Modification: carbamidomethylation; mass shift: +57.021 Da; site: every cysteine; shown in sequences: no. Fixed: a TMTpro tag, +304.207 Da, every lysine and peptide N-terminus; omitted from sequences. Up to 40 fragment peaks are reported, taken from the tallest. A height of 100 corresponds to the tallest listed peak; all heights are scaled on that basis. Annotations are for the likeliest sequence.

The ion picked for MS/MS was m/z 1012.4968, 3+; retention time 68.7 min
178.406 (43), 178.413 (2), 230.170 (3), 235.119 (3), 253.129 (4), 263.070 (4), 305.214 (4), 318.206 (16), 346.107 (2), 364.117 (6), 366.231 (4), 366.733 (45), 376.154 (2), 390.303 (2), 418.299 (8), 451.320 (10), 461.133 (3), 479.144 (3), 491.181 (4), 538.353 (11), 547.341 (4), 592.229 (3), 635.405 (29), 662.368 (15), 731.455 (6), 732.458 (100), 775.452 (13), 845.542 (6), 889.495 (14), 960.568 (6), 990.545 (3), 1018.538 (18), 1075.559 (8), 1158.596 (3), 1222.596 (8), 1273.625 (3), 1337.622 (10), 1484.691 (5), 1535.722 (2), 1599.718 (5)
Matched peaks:
y1 +K	451.320
y2 +S	538.353
y3 +P	635.405
y3++	318.206
y4 +P	732.458
y4++	366.733
y5 +L	845.542
y6 +D	960.568
b1 +I	418.299
b2 +E	547.341
b3 +D	662.368
b4 +L	775.452
b5 +N	889.495
b6 +E	1018.538
b7 +G	1075.559
b8 +M(ox)	1222.596
b9 +D	1337.622
b10 +F	1484.691
b11 +D	1599.718
b8-CH4SO	1158.596
b9-CH4SO	1273.625
b11-CH4SO	1535.722
a1	390.303
a6	990.545
internal-M(ox)D	263.070
internal-DTM(ox)-H2O	346.107
internal-DTM(ox)	364.117
internal-M(ox)DI	376.154
internal-DTM(ox)D	479.144
internal-M(ox)DID	491.181
whole tag	305.214
Call: IEDLNEGM(ox)DFDTM(ox)DIDLPPSK
Assignment confidence: secure
Alternatives: n/a
Modifications: oxidation on M8 and oxidation on M13; Chemical formula: C118[13C]14H209N25[15N]4O47S2; Mass error: +1.2 ppm; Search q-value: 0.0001; Protein match: Cohesin subunit SA-2 (STAG2, Q8N3U4); Location: 1182-1202; Taxon: Homo sapiens; Observed mass: 3034.469 Da; Stretches of unproven order: T12-I15

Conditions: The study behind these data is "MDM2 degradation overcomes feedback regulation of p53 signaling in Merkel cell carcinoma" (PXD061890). Organism: Homo sapiens. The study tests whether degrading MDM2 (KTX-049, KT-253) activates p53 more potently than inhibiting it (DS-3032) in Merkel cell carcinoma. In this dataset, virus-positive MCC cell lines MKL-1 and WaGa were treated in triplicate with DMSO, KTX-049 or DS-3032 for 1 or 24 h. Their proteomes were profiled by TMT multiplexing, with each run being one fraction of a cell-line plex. Protease used: trypsin. Mass spectrometer Orbitrap Fusion Lumos, fragmentation HCD.